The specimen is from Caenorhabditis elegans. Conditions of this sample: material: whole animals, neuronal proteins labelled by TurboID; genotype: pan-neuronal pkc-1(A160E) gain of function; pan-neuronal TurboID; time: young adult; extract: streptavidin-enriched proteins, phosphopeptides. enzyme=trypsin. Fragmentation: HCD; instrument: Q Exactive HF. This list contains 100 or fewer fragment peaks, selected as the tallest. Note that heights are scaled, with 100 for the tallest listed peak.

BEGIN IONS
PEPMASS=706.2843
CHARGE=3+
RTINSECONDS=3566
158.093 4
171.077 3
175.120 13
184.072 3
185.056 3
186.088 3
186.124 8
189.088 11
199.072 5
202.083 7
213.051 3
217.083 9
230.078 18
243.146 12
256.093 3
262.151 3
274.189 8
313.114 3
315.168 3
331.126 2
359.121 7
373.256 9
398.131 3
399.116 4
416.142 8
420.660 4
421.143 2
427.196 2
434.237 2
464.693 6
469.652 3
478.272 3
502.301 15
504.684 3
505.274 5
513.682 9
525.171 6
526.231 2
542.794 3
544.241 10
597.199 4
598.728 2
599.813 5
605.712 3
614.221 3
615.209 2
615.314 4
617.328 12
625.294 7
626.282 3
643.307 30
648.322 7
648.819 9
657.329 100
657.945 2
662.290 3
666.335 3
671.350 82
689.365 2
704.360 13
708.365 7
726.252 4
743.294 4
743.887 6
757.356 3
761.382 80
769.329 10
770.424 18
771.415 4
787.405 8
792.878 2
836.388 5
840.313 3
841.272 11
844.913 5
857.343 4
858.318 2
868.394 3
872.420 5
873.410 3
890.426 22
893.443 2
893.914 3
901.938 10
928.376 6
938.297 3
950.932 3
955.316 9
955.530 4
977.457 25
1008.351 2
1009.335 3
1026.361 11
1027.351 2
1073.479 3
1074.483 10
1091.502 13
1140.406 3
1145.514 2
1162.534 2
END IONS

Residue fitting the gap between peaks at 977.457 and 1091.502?
The step is 114.045; asparagine (N) has residue mass 114.043 and matches it.

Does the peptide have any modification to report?
Yes. Modification entry: phosphorylation on S3.

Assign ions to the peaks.
175.12 y(1) +R, 274.19 y(2) +V, 373.26 y(3) +V, 502.30 y(4) +E, 617.33 y(5) +D, 704.36 y(6) +S, 761.38 y(7) +G, 890.43 y(8) +E, 977.46 y(9) +S, 1091.50 y(10) +N, 1162.53 y(11) +A, 243.15 b(2) +KN, 525.17 b(4) +S[Phospho]D, 726.25 b(6) +SN, 841.27 b(7) +D, 421.14 b(7)++, 955.32 b(8) +N, 1026.36 b(9) +A, 513.68 b(9)++, 1140.41 b(10) +N, 614.22 b(11)++ +S, 158.09 y(1)-NH3, 872.42 y(8)-H2O, 1074.48 y(10)-NH3, 1145.51 y(11)-NH3, 427.20 b(4)-H3PO4, 743.29 b(7)-H3PO4, 857.34 b(8)-H3PO4, 938.30 b(8)-NH3, 469.65 b(8)-NH3++, 928.38 b(9)-H3PO4, 1008.35 b(9)-H2O, 1009.34 b(9)-NH3, 464.69 b(9)-H3PO4++, 605.71 b(11)-NH3++, 184.07 internal SN-H2O, 186.09 internal NA, 189.09 internal SE-CO, 199.07 internal SE-H2O, 202.08 internal SN, 217.08 internal SE, 230.08 internal ND, 313.11 internal NSE-H2O, 331.13 internal NSE

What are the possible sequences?
1) KNS[Phospho]DSNDNANSEGSDEVVR | 85%
2) KNSDS[Phospho]NDNANSEGSDEVVR | 15%
Positional isomers that this scan does not fully resolve.